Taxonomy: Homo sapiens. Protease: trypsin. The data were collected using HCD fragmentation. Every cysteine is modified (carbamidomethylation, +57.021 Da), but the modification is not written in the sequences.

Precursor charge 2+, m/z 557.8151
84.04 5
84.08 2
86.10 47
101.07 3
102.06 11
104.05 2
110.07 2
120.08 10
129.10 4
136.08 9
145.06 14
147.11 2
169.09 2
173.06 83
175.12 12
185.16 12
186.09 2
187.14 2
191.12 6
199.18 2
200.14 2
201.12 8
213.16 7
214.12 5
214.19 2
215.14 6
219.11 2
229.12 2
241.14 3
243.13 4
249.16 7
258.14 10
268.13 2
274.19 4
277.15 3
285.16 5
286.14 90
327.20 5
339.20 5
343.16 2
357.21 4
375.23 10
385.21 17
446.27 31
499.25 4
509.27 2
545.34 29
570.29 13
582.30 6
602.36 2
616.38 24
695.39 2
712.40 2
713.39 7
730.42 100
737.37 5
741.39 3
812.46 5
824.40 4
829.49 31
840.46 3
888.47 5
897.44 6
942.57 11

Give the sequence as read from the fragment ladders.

Precursor: m/z 557.8151; charge: 2+; neutral mass: 1113.616 Da.

The y series goes from the C-terminus, and its starting value is water plus a proton (19.018):
y1 175.12: +156.10 = R
y2 274.19: +99.07 = V
y3 375.23: +101.04 = T
y4 446.27: +71.04 = A
y5 545.34: +99.07 = V
y6 616.38: +71.04 = A
y7 730.42: +114.04 = N
y8 829.49: +99.07 = V
y9 942.57: +113.08 = L/I
Gap from the last y ion to MH+: 172.05 = possibly D + G (order not shown)

Stepping through the b ions from the N-terminus, beginning from a proton (1.007):
b(n) 173.06: +172.05 = possibly D + G (order not shown)
b(n) 286.14: +113.08 = L/I
b(n) 385.21: +99.07 = V
b(n) 499.25: +114.04 = N
b(n) 570.29: +71.04 = A

From these steps alone: [gap 172.05]LVNAVATVR. L stands for leucine or isoleucine, which have the same mass.

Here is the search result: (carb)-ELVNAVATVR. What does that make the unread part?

172.05 = (carb)-E (calculated 172.048)
Calculated mass 1113.614 Da; observed 1113.616 Da.

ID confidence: confident, 99%
Annotated peaks: imm. E-H2O (84.04) | imm. L/I (86.10) | imm. E (102.06) | a1 (145.06) | b1 (173.06) | y1 (175.12) | int LV-CO (185.16) | int NA (186.09) | int TV (201.12) | int LV (213.16) | int VN (214.12) | a2 (258.14) | b2-H2O (268.13) | y2 (274.19) | int VNA (285.16) | b2 (286.14) | int LVN (327.20) | a3 (357.21) | y3 (375.23) | b3 (385.21) | y4 (446.27) | b4 (499.25) | y5 (545.34) | b5 (570.29) | y6 (616.38) | y7-NH3 (713.39) | y7 (730.42) | y8-NH3 (812.46) | y8 (829.49) | y9 (942.57)